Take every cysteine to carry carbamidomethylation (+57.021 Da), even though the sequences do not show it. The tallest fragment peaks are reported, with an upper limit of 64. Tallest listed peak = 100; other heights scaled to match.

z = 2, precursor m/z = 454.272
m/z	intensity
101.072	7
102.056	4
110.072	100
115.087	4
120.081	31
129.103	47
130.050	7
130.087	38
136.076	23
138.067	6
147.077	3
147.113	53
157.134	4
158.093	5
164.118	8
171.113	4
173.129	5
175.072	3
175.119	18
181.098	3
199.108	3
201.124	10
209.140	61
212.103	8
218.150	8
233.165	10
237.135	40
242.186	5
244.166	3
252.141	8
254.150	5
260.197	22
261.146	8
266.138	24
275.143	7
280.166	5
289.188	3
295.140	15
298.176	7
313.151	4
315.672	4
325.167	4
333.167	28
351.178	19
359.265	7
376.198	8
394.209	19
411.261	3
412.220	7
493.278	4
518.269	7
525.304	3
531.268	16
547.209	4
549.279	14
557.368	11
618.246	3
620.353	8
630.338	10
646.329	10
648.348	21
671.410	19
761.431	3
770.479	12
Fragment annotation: 147.113: y1 +K | 260.197: y2 +L | 359.265: y3 +V | 557.368: y5 +PT | 671.410: y6 +N | 770.479: y7 +V | 237.135: b2 +HV | 351.178: b3 +N | 549.279: b5 +PT | 275.143: b5++ | 648.348: b6 +V | 761.431: b7 +L | 129.103: y1-H2O | 130.087: y1-NH3 | 242.186: y2-H2O | 333.167: b3-H2O | 531.268: b5-H2O | 266.138: b5-H2O++ | 630.338: b6-H2O | 315.672: b6-H2O++ | 209.140: a2 | 620.353: a6 | 171.113: PT-CO internal | 173.129: TV-CO internal | 181.098: PT-H2O internal | 199.108: PT internal | 201.124: TV internal | 212.103: NP internal | 280.166: PTV-H2O internal | 295.140: NPT-H2O internal | 298.176: PTV internal | 313.151: NPT internal | 411.261: PTVL internal | 412.220: VNPT internal | 110.072: H immonium
Candidate sequences:
#1 HVNPTVLK, probability 99%
Modified residues: none
Elemental formula: C41H70N12O11
Theoretical neutral mass: 906.5287 Da
Backbone bonds with an ion: 6 of 7
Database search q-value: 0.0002
Order taken from the database: P4-T5

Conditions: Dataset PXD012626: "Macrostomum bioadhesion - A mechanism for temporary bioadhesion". The origin of the sample is Macrostomum lignano. Conditions of this sample: strain: DV1; material: tail tissue; extract: deglycosylated. Cleavage enzyme: trypsin. Spectra were acquired by HCD fragmentation; the instrument was Q Exactive.